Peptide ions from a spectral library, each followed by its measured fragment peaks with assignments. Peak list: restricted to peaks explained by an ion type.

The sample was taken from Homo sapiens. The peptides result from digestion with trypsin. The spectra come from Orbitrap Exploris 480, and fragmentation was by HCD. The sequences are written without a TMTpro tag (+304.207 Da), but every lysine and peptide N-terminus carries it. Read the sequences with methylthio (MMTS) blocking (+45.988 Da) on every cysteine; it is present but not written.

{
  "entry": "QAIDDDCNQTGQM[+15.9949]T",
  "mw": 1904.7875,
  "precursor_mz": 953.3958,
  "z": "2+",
  "ms2": {"203.103": [40, "y2-CH4SO"], "249.091": [32, "y2-H2O"], "267.101": [43, "y2"], "305.215": [25, "tag ion"], "346.089": [24, "int(DDD)"], "433.274": [100, "b1"], "504.311": [75, "b2"], "617.395": [69, "b3"], "732.421": [41, "b4"], "847.447": [40, "b5"], "962.475": [36, "b6"]}
}
How sure: 99%